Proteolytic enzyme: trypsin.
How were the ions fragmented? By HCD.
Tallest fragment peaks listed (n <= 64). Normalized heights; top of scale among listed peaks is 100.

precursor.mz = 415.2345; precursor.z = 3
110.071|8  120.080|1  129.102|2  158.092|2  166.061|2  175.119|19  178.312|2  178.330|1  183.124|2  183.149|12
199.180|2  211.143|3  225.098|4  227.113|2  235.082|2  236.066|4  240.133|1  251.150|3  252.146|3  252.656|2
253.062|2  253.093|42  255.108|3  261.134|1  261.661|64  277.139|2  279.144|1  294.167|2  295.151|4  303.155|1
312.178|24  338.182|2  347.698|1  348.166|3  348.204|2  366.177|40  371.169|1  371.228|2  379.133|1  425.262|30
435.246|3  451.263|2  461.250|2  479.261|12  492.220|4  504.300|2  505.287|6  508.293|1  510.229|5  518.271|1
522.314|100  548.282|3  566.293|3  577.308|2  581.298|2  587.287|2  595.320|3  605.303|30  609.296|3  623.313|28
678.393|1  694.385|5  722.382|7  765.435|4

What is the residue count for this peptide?
Peptide length = 11 residues.

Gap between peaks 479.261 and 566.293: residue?
The two peaks differ by 87.032; this matches serine (S), residue mass 87.032.

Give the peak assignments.
175.119,y1 +R
312.178,y2 +H
425.262,y3 +L
522.314,y4 +P
261.661,y4²⁺
765.435,y7 +SGV
253.093,b2 +DH
366.177,b3 +I
479.261,b4 +I
240.133,b4²⁺
566.293,b5 +S
623.313,b6 +G
722.382,b7 +V
158.092,y1-NH3
294.167,y2-H2O
295.151,y2-NH3
504.300,y4-H2O
505.287,y4-NH3
235.082,b2-H2O
348.166,b3-H2O
461.250,b4-H2O
548.282,b5-H2O
605.303,b6-H2O
303.155,b6-H2O²⁺
225.098,a2
338.182,a3
451.263,a4
595.320,a6
694.385,a7
183.149,int(PL-CO)
211.143,int(PL)
251.150,int(HI)
348.204,int(PLH)
371.228,int(IISG)
110.071,H immonium

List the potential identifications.
DHIISGVPLHR
Match probability: 99%

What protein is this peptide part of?
RHTO0S12e02982g1_1 (RHTO0S_12e02982g, A0A061BH55, Rhodotorula toruloides), residues 219 to 229 (other genes whose proteins hold it: 1).